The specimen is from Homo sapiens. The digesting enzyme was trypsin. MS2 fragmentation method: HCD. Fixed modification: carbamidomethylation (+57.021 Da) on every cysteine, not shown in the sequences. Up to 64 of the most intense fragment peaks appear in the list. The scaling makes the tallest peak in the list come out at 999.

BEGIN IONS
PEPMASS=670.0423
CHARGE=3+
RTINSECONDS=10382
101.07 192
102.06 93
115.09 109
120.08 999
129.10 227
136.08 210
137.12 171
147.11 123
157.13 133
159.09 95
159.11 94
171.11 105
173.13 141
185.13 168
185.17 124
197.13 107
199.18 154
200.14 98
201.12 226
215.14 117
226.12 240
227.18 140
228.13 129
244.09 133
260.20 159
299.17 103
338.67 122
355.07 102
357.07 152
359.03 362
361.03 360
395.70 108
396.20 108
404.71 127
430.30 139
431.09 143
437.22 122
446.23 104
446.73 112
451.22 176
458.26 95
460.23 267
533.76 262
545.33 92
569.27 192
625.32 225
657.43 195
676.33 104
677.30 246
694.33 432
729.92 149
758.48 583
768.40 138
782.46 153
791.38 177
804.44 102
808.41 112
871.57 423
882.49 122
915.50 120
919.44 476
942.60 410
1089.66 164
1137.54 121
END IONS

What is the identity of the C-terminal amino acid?
Lysine (K)

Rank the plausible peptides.
  QFRFDPQFALTNIAVLK (prob. 99%)

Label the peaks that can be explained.
101.07 is a1, 120.08 is Imm-F, 129.10 is y1-H2O, 147.11 is y1, 157.13 is int AL-CO, 171.11 is int AV, 185.13 is int AL, 197.13 is int LT-H2O, 200.14 is int NI-CO, 215.14 is int LT, 226.12 is int PQ, 228.13 is int NI, 260.20 is y2, 299.17 is int NIA, 338.67 is b5-H2O++, 396.20 is b6++, 430.30 is y4, 451.22 is b7-H2O++, 460.23 is b7++, 533.76 is b8++, 545.33 is y10++, 569.27 is b9++, 657.43 is y6, 676.33 is b5-H2O, 677.30 is b5-NH3, 694.33 is b5, 758.48 is y7, 791.38 is b6, 871.57 is y8, 919.44 is b7, 942.60 is y9, 1089.66 is y10, 1137.54 is b9

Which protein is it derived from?
HLA class II histocompatibility antigen, DQ alpha 1 chain (HLA-DQA1, P01909), residues 76 to 92.

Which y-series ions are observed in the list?
y1, y2, y4, y6, y7, y8, y9 and y10.

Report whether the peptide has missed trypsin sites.
Uncut after R3; total 1.

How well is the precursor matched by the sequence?
The calculated m/z comes out at 670.0387, for an error of +5.4 ppm.